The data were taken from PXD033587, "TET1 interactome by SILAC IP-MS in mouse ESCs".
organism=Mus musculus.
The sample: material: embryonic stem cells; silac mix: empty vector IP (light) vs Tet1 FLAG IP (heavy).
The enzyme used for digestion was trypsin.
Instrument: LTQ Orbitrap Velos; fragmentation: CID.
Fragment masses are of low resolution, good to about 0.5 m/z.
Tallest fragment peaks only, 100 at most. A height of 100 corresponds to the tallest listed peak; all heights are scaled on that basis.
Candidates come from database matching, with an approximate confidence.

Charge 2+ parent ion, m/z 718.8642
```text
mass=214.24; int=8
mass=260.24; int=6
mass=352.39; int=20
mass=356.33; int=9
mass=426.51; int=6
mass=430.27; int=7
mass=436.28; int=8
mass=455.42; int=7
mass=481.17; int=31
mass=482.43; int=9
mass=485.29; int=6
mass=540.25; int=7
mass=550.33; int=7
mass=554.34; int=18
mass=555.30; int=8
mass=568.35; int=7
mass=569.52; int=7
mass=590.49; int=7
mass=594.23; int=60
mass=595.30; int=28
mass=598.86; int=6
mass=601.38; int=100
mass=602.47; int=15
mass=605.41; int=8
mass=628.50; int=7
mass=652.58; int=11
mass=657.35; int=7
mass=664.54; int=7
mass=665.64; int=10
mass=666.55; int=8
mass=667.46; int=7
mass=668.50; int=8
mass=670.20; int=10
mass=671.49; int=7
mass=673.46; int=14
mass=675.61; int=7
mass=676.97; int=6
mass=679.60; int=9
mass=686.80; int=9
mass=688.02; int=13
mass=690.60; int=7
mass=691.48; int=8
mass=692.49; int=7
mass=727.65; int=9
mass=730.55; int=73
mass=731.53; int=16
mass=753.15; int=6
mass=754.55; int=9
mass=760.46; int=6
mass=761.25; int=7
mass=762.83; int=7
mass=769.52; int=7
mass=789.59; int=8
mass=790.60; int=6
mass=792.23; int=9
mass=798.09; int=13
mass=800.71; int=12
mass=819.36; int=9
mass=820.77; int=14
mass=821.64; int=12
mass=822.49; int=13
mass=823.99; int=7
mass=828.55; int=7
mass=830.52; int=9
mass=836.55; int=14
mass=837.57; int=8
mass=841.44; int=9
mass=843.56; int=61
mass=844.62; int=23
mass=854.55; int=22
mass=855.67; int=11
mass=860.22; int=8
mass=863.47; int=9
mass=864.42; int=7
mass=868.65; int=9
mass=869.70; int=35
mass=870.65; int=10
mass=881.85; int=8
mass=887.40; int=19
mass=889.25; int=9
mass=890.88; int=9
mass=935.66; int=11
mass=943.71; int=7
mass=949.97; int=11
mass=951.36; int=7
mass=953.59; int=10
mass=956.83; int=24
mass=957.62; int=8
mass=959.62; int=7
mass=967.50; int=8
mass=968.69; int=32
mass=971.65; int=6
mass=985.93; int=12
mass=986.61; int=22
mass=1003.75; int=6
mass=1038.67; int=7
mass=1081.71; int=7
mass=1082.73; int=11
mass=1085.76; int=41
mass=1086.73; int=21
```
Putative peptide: (+57.02)-FM(+15.99)ELLEPLSER, 90%
Modified residues: carbamidomethylation on the N-terminus and oxidation on M2 | Calculated monoisotopic mass: 1435.7017 Da | Bond coverage: 5 of 10 | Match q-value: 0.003 | Protein's organism: Mus musculus
Peak annotations:
* 352.39 = b2+
* 481.17 = b3+
* 594.23 = b4+
* 595.30 = b4+ M+1
* 601.38 = y5+
* 602.47 = y5+ M+1
* 730.55 = y6+
* 731.53 = y6+ M+1
* 836.55 = b6+
* 837.57 = b6+ M+1
* 843.56 = y7+
* 844.62 = y7+ M+1
* 956.83 = y8+
* 1085.76 = y9+
* 1086.73 = y9+ M+1